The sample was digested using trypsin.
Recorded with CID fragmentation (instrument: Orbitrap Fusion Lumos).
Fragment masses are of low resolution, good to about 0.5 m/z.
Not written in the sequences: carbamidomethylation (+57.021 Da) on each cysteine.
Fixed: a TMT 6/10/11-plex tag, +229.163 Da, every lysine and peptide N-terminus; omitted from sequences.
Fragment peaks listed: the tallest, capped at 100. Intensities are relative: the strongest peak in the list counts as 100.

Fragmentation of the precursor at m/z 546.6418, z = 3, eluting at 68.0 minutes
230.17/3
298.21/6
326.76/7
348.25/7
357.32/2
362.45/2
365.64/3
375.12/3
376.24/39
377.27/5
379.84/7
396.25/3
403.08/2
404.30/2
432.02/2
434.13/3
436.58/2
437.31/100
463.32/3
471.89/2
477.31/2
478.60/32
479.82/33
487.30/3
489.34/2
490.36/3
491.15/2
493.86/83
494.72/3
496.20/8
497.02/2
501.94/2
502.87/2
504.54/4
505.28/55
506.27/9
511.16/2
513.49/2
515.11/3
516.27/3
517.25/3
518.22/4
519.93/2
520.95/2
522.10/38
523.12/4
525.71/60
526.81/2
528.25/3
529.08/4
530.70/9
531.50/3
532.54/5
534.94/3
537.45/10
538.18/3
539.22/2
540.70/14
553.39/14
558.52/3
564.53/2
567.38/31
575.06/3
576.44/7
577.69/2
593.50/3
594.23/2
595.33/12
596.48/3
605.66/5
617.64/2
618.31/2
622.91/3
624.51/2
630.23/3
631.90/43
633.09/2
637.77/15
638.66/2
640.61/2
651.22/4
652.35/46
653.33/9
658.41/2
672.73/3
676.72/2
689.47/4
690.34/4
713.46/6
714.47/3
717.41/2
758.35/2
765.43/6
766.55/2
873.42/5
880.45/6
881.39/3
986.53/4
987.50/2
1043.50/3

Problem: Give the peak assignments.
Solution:
y1 376.24
y2 505.28
y3 652.35
y4 765.43
y5 880.45
y6 1043.50
y6 2+ 522.10
b2 496.20
b3 595.33
b4 758.35
b5 873.42
b5 2+ 437.31
b6 986.53
b6 2+ 493.86
b8 2+ 631.90
y2-H2O 487.30
b7 2+ or a3 567.38
parent-H2O 3+ 540.70
y1 isotope 377.27
b2 isotope 497.02
y2 isotope 506.27
b3 isotope 596.48
y3 isotope 653.33
y4 isotope 766.55
y5 isotope 881.39
b6 isotope 987.50

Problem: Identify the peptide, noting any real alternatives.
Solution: EHVYDLFEK (prob. 99%)

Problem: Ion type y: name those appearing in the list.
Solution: y1, y2, y3, y4, y5 and y6.

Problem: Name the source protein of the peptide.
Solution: Spliceosome associated factor 3, U4/U6 recycling protein (SART3, Q15020), residues 167 to 175.

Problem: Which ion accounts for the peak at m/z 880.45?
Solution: m/z 880.45 represents y5, namely the last 5 residues (DLFEK), charge 1+.

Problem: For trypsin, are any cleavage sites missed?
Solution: Zero.